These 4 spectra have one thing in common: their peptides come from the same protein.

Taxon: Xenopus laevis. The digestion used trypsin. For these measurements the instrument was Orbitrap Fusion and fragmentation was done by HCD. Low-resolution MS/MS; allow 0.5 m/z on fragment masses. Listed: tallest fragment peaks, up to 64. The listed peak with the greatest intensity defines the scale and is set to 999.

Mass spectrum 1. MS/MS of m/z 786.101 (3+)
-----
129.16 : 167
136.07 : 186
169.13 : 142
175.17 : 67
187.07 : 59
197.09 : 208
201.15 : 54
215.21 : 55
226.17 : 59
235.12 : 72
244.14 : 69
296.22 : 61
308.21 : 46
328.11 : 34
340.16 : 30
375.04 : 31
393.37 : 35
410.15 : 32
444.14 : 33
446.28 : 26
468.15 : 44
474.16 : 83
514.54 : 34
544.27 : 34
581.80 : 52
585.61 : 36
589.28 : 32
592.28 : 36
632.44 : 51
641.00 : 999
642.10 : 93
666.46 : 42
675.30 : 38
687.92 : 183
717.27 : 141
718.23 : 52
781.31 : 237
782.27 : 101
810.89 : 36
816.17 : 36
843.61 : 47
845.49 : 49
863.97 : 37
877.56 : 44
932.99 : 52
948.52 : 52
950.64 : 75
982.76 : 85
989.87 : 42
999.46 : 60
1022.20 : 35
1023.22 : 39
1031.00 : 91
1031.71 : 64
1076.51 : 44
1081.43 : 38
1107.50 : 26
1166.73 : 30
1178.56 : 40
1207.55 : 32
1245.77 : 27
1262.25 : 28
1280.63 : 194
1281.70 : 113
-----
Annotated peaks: 175.17 y1, 201.15 y3²⁺, 514.54 y4, 592.28 y10²⁺, 1280.63 y11, 641.00 y11²⁺, 877.56 y15²⁺, 982.76 y17²⁺, 1031.00 y18²⁺, 687.92 y18³⁺, 197.09 b2, 296.22 b3, 1076.51 b10, 169.13 a2, 1281.70 y11 13C
Candidates, best first: {"PVVPPIPM(ox)NDPPPGFRDILLR": "99%"}

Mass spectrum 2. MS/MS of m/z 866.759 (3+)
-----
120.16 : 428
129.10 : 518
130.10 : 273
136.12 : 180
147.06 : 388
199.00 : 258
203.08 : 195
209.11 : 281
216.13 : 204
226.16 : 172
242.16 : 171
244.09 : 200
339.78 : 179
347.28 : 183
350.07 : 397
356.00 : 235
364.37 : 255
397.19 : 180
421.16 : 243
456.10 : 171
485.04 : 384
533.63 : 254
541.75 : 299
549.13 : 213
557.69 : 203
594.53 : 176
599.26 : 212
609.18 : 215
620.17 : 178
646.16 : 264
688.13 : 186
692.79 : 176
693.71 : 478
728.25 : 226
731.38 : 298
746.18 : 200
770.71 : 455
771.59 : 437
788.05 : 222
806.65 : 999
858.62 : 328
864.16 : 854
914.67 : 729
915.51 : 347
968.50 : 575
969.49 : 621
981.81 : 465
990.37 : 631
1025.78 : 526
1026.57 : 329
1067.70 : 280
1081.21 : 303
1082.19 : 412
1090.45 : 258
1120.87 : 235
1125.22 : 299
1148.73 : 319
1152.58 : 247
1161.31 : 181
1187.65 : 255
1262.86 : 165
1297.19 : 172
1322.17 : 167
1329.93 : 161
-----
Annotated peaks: 147.06 y1, 364.37 y6²⁺, 968.50 y9, 692.79 y12²⁺, 770.71 y14²⁺, 806.65 y15²⁺, 864.16 y16²⁺, 914.67 y17²⁺, 990.37 y18²⁺, 1025.78 y19²⁺, 1125.22 y21²⁺, 203.08 b2, 350.07 b3, 421.16 b4, 549.13 b5, 620.17 b6, 1148.73 b22²⁺, 129.10 y1-H2O, 1090.45 b21-NH3²⁺ or b21-H2O²⁺, 120.16 imm(F)
Candidates, best first: {"SDFAQAC(triox)TDAGVRFIGPSPEVVRK": "90%"}

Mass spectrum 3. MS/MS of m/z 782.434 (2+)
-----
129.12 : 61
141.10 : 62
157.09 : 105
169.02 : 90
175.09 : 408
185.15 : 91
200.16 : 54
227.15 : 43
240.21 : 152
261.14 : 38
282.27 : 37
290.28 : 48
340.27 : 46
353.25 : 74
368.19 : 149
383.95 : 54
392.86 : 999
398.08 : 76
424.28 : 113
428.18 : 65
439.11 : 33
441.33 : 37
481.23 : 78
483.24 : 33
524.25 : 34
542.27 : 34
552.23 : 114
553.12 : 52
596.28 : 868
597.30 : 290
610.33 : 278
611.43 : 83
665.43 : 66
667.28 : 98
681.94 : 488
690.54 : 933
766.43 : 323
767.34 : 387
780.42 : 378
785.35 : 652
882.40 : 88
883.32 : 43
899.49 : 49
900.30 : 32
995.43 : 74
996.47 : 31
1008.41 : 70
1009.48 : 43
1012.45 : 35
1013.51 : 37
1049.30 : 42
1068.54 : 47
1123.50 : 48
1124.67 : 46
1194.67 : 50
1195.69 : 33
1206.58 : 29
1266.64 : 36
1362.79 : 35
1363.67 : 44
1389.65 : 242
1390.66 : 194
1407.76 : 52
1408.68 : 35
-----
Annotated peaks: 175.09 y1, 290.28 y2, 899.49 y7, 1012.45 y8, 690.54 y12²⁺, 185.15 b2, 282.27 b3, 353.25 b4, 424.28 b5, 552.23 b6, 665.43 b7, 780.42 b8, 1389.65 b13, 428.18 y3-H2O, 542.27 y4-NH3, 766.43 y6-H2O, 882.40 y7-NH3, 995.43 y8-NH3, 1123.50 y9-NH3, 1194.67 y10-NH3, 1362.79 y12-NH3, 524.25 a6, 157.09 a2 or y1-H2O, 553.12 b6 13C, 883.32 y7-NH3 13C, 900.30 y7 13C, 996.47 y8-NH3 13C, 1195.69 y10-NH3 13C, 1390.66 b13 13C
Candidates, best first: {"IAPAAQLDPQLRDR": "99%"}

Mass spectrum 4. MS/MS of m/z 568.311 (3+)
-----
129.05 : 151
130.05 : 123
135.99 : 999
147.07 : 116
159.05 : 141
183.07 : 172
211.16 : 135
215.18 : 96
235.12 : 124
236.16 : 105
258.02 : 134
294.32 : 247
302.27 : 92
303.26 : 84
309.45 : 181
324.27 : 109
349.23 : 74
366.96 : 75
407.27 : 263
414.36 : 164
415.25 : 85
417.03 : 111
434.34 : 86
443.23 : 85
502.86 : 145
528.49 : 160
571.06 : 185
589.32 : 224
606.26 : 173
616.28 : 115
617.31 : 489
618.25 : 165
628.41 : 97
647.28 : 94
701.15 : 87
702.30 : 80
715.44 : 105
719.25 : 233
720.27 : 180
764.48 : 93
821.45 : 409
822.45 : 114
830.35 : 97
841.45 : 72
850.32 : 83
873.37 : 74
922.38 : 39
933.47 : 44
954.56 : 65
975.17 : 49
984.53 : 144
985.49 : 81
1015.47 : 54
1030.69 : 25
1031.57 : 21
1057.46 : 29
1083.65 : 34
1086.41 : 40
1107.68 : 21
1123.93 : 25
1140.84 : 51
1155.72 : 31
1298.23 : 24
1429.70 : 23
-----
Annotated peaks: 147.07 y1, 407.27 y3, 617.31 y5, 309.45 y5²⁺, 764.48 y6, 821.45 y7, 984.53 y8, 258.02 b2, 606.26 b5, 719.25 b6, 1086.41 b9, 129.05 y1-H2O, 589.32 b5-NH3, 922.38 b8-NH3, 135.99 imm(Y), 618.25 y5 13C, 822.45 y7 13C, 985.49 y8 13C
Candidates, best first: {"KEFSNIYGFPIIFK": "99%"}

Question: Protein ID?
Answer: Pyruvate carboxylase (LOC108715122, A0A1L8GCZ4).

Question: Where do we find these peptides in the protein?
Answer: SDFAQACTDAGVRFIGPSPEVVRK (125-148), KEFSNIYGFPIIFK (181-194), IAPAAQLDPQLRDR (277-290), PVVPPIPMNDPPPGFRDILLR (527-547).

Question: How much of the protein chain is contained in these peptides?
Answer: covered=73; length=1177 residues; coverage=6%